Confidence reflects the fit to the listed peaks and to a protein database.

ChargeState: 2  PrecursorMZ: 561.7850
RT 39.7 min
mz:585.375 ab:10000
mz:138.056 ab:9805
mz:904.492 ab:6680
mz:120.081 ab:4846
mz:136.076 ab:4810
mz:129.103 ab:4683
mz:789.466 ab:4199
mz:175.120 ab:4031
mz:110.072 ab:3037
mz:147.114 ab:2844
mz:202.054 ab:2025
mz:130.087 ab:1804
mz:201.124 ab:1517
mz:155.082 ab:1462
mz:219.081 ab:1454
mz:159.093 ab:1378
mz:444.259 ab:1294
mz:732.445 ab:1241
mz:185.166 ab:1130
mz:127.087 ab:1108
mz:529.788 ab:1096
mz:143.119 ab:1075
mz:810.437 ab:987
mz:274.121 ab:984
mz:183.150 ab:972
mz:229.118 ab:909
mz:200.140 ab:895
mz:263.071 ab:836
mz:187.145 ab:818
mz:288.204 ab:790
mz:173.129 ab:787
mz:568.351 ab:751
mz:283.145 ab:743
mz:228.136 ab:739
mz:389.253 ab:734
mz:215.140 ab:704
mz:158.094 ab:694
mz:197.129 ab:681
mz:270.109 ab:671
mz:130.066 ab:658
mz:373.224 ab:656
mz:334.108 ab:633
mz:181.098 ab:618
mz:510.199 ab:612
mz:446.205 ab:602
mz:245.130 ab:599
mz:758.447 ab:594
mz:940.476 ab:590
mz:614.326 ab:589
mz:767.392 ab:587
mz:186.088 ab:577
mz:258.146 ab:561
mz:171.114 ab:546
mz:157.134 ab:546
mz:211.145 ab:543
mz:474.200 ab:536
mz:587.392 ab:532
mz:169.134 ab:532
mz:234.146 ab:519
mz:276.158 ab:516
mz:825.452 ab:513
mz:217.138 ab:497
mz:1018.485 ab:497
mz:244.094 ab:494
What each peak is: 175.12 y1 +R | 288.20 y2 +I | 389.25 y3 +T | 585.38 y5 +PV | 732.45 y6 +F | 789.47 y7 +G | 904.49 y8 +D | 219.08 b2 +AM(ox) | 334.11 b3 +D | 158.09 y1-NH3 | 568.35 y5-NH3 | 155.08 b2-CH4SO | 270.11 b3-CH4SO | 474.20 b5-CH4SO | 529.79 precursor-CH4SO(2+) | 120.08 F immonium
Call: AM(ox)DGFPVTIR
Probability: 99%
Could also be: none found
Modified residues: oxidation on M2 | Calculated mass: 1121.5539 Da | Precursor mass error: +1.3 ppm | Cleavages seen: 7 of 9 | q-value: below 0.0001

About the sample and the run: Enzyme used for proteolysis: trypsin. These are HCD spectra.